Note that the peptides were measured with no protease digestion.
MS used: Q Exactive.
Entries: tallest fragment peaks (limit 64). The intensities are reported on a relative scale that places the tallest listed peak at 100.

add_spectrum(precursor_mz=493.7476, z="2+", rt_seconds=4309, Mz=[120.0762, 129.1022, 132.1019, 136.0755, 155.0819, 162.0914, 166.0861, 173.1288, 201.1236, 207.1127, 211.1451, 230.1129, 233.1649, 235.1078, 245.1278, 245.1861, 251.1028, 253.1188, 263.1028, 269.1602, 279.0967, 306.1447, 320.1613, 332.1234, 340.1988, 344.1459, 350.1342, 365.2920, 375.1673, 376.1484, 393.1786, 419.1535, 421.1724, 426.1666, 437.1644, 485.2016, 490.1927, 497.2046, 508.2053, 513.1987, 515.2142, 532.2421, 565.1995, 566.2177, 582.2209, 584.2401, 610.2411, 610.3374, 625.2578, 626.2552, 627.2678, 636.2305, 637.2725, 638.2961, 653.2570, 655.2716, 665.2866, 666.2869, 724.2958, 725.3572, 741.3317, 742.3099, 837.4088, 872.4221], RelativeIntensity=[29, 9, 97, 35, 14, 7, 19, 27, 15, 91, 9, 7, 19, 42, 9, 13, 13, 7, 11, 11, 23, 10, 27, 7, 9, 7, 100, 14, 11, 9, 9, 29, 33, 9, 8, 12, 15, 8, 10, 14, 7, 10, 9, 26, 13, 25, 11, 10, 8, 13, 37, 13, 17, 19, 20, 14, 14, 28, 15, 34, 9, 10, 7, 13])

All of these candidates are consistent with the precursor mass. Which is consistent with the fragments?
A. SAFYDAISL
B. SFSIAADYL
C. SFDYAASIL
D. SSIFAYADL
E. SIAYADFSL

Best fit: C
The b and y ion matches total 4 for A, 2 for B, 8 for C, 1 for D and 2 for E.

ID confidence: 99%
Interpreted peaks:
132.10 y1
136.08 immonium Y
173.13 internal SI-CO
201.12 internal SI
207.11 a2
230.11 internal AAS
235.11 b2
245.19 y2
251.10 internal DY-CO
263.10 internal FD
279.10 internal DY
306.14 internal YAA
332.12 b3-H2O
350.13 b3
393.18 internal YAAS
421.17 internal DYAA
426.17 internal FDY
485.20 a4
497.20 internal FDYA
513.20 b4
584.24 b5
655.27 b6
724.30 b7-H2O
742.31 b7